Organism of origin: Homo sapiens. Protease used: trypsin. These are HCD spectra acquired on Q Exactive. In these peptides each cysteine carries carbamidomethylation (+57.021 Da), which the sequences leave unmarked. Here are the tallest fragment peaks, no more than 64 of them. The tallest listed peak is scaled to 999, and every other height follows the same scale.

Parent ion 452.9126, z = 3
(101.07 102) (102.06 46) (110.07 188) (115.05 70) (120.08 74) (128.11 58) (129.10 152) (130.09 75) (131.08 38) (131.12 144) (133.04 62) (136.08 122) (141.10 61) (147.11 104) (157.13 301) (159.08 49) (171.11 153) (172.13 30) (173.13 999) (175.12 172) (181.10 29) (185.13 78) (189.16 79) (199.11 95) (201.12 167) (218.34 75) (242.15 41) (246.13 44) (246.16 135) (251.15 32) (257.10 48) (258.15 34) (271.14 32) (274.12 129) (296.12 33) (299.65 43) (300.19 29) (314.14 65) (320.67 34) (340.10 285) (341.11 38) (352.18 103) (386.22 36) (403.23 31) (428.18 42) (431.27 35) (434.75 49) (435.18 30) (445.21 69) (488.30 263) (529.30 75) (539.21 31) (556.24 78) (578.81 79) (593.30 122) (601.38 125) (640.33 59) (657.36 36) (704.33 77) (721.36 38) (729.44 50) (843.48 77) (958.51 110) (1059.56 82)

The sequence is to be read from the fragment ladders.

With a charge of 3+, the precursor at m/z 452.9126 amounts to 1355.716 Da as a neutral molecule.

In the y series, reading runs from the C-terminus and begins at water plus a proton (19.018):
y1 175.12: +156.10 = R
y2 246.16: +71.04 = A
y? 488.30: +242.14 = a gap that fits E + L/I, or K + N (order open)
y? 601.38: +113.08 = L/I
y? 729.44: +128.06 = Q
y? 843.48: +114.04 = N
y? 958.51: +115.03 = D
y? 1059.56: +101.05 = T
Going from the last y ion to the whole peptide (MH+): 297.16 = a gap (residues unknown)

These singly charged ions give only part of the sequence: (297.16 Da)TDNQL(242.14 Da)AR. Leu and Ile weigh the same, so both are written L.

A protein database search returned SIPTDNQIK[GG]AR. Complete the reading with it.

The gap of 297.16 is SIP, calculated 297.169.
The gap of 242.14 is K[GG], calculated 242.138.
The whole peptide comes to 1355.716 Da, against 1355.716 measured.

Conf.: 0.99
Labelled peaks: y1 175.12, y2 246.16, y3 488.30, y4 601.38, y5 729.44, y6 843.48, y7 958.51, y8 1059.56, y9++ 578.81, b2 201.12, a2 173.13, internal-PTD-H2O 296.12, internal-PTD 314.14, internal-PTDN 428.18, internal-PTDNQ 556.24, immonium Q 101.07